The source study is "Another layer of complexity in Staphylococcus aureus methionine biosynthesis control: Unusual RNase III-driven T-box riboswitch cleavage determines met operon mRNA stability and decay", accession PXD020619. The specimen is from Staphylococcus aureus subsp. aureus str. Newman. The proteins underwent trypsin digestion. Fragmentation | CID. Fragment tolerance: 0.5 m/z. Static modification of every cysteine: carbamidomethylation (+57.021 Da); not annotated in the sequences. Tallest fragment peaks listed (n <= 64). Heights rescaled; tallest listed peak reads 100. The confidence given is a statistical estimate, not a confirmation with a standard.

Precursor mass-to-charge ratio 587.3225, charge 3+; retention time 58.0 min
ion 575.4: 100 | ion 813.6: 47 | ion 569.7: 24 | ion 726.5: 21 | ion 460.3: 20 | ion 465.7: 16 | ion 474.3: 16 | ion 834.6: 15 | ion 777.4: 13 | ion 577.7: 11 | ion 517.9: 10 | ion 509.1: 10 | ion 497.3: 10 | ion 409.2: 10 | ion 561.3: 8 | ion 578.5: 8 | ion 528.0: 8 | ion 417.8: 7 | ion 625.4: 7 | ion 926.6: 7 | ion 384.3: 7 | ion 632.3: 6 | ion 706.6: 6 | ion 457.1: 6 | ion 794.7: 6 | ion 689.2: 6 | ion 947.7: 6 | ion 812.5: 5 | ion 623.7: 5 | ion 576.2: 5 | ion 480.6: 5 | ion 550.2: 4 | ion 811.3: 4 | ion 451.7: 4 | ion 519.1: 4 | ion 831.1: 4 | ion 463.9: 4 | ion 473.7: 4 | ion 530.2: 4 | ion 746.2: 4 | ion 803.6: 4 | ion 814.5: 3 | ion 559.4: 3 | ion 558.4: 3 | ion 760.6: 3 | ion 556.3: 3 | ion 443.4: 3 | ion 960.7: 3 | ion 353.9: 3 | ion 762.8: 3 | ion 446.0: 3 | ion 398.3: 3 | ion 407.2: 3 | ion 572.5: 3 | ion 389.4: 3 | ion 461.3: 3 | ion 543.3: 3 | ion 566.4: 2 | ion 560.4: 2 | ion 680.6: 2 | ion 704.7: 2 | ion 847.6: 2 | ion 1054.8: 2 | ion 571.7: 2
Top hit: VK(+8.01)DNLQQISTQINDK(+8.01)
Assignment confidence: firm, 99%
Formula: C61[13C]12H126N18[15N]4O27; Theoretical neutral mass: 1758.9447 Da; Bond coverage: 10 of 14; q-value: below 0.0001; Source protein: Pyridoxal phosphate homeostasis protein (NWMN_1098, A0A0H3K8A7); Measured neutral mass: 1758.946 Da
Annotation:
384.3 y3+
409.2 b7-H2O++ or b7-NH3++
417.8 b7++
463.9 y8++
474.3 b8++
497.3 y4+
509.1 b9-H2O++
517.9 b9++
528.0 y9++
625.4 y5+
706.6 b6+
726.5 y6+
746.2 b13++
803.6 b14++
813.6 y7+
814.5 y7+ isotope
831.1 y14++
834.6 b7+
926.6 y8+
947.7 b8+